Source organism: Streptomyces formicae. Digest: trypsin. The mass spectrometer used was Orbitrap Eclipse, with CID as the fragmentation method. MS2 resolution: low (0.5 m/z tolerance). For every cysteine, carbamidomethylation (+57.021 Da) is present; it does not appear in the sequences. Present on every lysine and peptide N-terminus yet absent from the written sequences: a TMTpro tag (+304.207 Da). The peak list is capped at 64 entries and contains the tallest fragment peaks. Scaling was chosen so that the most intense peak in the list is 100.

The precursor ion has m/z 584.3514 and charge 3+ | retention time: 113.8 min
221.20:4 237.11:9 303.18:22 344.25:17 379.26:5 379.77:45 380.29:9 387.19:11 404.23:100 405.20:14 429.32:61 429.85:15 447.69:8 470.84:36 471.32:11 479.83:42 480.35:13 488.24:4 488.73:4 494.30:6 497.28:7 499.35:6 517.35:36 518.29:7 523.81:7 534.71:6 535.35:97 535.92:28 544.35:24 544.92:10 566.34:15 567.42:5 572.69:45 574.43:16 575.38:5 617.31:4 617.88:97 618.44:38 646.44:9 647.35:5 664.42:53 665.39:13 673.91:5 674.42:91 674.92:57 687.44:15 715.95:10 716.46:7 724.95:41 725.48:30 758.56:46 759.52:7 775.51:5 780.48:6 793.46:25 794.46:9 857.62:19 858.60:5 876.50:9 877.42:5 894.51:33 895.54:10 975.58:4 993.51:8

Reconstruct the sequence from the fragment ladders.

The precursor at m/z 584.3514, charge 3+, has a neutral mass of 1750.032 Da.

In the y series, reading runs from the C-terminus and begins at water plus a proton (19.018):
y2 303.18: +284.16 = a gap consistent with F + H, or H + M(+15.99), or Q + R
y3 404.23: +101.05 = T
y4 517.35: +113.12 = L/I
y5 664.42: +147.07 = F
y6 793.46: +129.04 = E
y7 894.51: +101.05 = T
y8 993.51: +99.00 = V
From the last y ion up to MH+: 757.53 = an unassigned stretch

With a proton (1.007) as the starting point, the b ladder from the N-terminus reads:
b? 574.43: +573.42 = a gap consistent with L/I + R, after taking off the terminal +304.21
b? 687.44: +113.01 = L/I
b? 758.56: +71.12 = A
b? 857.62: +99.06 = V

Reading, N- to C-terminus: [573.42 Da]LAVTEFLT[284.16 Da] (unresolved stretches are given as masses). Read L as L or I.

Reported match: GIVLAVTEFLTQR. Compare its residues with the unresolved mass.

- (tmtpro)-GIV: calculated 573.381, observed 573.42
- QR: calculated 284.160, observed 284.16
Calculated mass 1750.031 Da; observed 1750.032 Da.

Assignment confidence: high
Fragment matches:
| m/z | ion |
|---|---|
| 404.23 | y3 |
| 617.88 | b9++ |
| 535.35 | b8-H2O++ |
| 674.42 | b10++ |
| 429.32 | b6++ |
| 664.42 | y5 |
| 758.56 | b5 |
| 479.83 | b7++ |
| 724.95 | b11++ |
| 470.84 | b7-H2O++ |
| 517.35 | y4 |
| 894.51 | y7 |
| 793.46 | y6 |
| 544.35 | b8++ |
| 303.18 | y2 |
| 857.62 | b6 |
| 344.25 | b4++ |
| 574.43 | b3 |
| 687.44 | b4 |
| 405.20 | y3 isotope |
| 665.39 | y5 isotope |
| 387.19 | y3-NH3 |
| 715.95 | b11-H2O++ |
| 895.54 | y7 isotope |
| 646.44 | y5-H2O |
| 876.50 | y7-H2O |
| 794.46 | y6 isotope |
| 993.51 | y8 |
| 447.69 | y7++ |
| 497.28 | y8++ |
| 759.52 | b5 isotope |
| 523.81 | y9-H2O++ |
| 518.29 | y4 isotope |
| 499.35 | y4-H2O |
| 858.60 | b6 isotope |
| 575.38 | b3 isotope |
| 775.51 | y6-H2O |
| 877.42 | y7-H2O isotope |
| 975.58 | y8-H2O |